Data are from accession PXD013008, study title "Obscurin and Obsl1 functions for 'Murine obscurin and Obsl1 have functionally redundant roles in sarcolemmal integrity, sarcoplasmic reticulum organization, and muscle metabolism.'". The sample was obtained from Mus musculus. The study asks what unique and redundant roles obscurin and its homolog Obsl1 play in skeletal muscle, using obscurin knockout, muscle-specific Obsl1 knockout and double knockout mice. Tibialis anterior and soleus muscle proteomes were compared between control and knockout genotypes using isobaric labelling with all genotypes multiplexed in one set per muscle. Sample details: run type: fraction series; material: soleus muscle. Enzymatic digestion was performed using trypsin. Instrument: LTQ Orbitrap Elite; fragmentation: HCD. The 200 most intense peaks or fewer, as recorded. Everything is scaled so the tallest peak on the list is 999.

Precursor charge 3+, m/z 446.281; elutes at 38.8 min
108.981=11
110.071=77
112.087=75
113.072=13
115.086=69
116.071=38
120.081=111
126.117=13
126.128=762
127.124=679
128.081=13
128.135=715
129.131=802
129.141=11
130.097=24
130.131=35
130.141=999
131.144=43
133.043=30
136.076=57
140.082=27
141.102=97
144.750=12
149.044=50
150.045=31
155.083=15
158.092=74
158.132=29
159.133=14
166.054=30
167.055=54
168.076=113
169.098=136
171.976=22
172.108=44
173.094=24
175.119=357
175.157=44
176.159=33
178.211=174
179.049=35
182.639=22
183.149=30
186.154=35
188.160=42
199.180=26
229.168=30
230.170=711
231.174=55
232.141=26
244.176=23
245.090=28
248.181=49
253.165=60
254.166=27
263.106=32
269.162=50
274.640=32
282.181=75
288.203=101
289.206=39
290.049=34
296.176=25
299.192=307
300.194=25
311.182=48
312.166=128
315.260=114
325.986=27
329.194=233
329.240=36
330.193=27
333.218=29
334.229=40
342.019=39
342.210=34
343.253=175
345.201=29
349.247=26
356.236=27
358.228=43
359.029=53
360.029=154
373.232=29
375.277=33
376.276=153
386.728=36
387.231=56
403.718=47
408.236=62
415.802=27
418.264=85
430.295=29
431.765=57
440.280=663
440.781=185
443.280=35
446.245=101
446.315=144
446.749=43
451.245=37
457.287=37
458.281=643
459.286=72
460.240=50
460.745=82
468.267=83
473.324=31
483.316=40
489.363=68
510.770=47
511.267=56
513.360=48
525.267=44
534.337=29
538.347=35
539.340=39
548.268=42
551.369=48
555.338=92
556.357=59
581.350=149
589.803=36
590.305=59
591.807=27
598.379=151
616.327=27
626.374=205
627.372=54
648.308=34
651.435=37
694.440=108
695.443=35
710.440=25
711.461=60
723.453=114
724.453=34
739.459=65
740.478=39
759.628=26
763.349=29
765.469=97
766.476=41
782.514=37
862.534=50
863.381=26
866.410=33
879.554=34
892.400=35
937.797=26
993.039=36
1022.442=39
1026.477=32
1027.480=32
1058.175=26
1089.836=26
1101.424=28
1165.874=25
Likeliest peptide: (+229.16)-IDPAILRPGR
Certainty: 0.50
Alternative assignments: (+229.16)-LDPALLRPGR [0.35]; (+229.16)-LDPALIRPGR [0.15]
The sequence fits with Ile and with Leu.
Identified fragments under the best match: reporter at 130.141; reporter at 129.131; reporter at 126.128; reporter at 128.135; tag ion at 230.170; reporter at 127.124; y8++ at 440.280; b2 at 458.281; y1 at 175.119; y3 at 329.194; b4 at 626.374; y8++ iso1 at 440.781; b1 at 343.253; y5 at 598.379; y5-NH3 at 581.350; internal-PA at 169.098; y3-NH3 at 312.166; a1 at 315.260; y6-NH3 at 694.440; y7-NH3 at 765.469; internal-PA-CO at 141.102; b3 at 555.338; y4-NH3 at 468.267; immonium R-NH3 at 112.087; internal-PAI at 282.181; y1-NH3 at 158.092; b2 iso1 at 459.286; b5 at 739.459; y6 at 711.461; y8-NH3++ at 431.765; tag ion iso1 at 231.174; b4 iso1 at 627.372; y8-NH3 at 862.534; internal-PAILR at 551.369; y3-H2O at 311.182; reporter at 131.144; y7-NH3 iso1 at 766.476; y6-NH3 iso1 at 695.443; reporter at 130.131; y8 at 879.554; y6++ at 356.236; y2 at 232.141; internal-PG at 155.083; reporter at 126.117; reporter at 129.141